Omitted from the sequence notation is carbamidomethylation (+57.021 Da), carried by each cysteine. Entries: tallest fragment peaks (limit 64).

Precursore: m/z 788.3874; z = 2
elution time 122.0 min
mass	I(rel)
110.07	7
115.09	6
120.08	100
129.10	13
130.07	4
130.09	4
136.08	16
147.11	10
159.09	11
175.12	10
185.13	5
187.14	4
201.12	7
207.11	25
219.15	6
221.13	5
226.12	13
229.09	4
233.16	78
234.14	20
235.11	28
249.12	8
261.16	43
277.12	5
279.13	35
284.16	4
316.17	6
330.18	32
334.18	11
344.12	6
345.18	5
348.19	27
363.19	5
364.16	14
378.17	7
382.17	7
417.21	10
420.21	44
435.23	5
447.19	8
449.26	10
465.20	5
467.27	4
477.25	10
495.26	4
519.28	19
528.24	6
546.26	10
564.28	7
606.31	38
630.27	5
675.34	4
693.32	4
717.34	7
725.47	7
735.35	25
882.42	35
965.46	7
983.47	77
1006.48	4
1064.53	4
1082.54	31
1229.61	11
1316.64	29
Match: NNDLILYYFSDAK
P(correct): 0.55
Fragment ions: 120.08 = imm(F), 129.10 = y1-H2O, 130.09 = y1-NH3, 136.08 = imm(Y), 147.11 = y1, 201.12 = y2-NH3, 229.09 = b2, 344.12 = b3, 420.21 = y4, 1006.48 = y8

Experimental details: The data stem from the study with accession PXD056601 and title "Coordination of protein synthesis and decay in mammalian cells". The sample analysed here came from Mus musculus. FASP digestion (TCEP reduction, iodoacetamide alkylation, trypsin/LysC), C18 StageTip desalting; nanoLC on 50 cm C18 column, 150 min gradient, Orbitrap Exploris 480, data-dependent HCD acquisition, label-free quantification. Protease: trypsin. For these measurements the instrument was Orbitrap Exploris 480 and fragmentation was done by HCD.